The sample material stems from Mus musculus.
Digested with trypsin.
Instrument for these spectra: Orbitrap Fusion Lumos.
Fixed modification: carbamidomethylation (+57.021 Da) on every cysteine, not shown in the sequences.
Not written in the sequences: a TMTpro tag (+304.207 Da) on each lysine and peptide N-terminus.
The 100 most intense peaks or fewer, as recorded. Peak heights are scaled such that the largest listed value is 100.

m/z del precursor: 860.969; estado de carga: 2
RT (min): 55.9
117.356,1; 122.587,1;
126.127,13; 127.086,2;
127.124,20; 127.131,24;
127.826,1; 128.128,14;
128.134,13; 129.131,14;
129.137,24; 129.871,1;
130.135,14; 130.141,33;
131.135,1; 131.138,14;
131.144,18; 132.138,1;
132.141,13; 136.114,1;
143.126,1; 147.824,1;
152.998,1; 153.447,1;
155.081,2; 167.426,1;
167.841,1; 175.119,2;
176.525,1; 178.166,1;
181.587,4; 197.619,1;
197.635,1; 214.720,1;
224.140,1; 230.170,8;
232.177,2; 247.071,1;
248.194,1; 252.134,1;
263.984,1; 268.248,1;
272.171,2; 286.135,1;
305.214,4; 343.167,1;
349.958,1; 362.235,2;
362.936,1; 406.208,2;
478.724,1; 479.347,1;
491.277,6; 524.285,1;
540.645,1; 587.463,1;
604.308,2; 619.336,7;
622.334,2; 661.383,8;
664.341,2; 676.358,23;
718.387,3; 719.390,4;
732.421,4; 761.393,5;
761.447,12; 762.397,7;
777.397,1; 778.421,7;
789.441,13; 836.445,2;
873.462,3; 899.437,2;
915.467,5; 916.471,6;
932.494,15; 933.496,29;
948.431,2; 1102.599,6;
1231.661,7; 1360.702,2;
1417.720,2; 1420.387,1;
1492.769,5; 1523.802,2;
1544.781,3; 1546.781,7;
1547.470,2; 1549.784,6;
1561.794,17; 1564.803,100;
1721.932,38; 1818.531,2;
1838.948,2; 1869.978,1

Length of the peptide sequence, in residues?
The peptide has 15 residues.

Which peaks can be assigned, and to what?
- 175.119: y1 +R
- 272.171: y2 +P
- 778.421: y8
- 932.494: y10 +PG
- 1102.599: y12 +GI
- 362.235: b1 +G
- 491.277: b2 +E
- 619.336: b3 +Q
- 676.358: b4 +G
- 789.441: b5 +I
- 664.341: y7-NH3
- 761.393: y8-NH3
- 915.467: y10-NH3
- 761.447: a5
- 252.134: PGP internal
- 406.208: PGPPG internal
- 305.214: intact tag
- 126.127: tag reporter
- 127.124: tag reporter
- 127.131: tag reporter
- 128.128: tag reporter
- 128.134: tag reporter
- 129.131: tag reporter
- 129.137: tag reporter
- 130.135: tag reporter
- 130.141: tag reporter
- 131.135: tag reporter
- 131.138: tag reporter
- 131.144: tag reporter
- 132.138: tag reporter
- 132.141: tag reporter

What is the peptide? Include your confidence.
GEQGIPGPPGPTGPR
Confidence: 99%
Could also be: nothing close

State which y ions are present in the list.
y1, y2, y8, y10 and y12.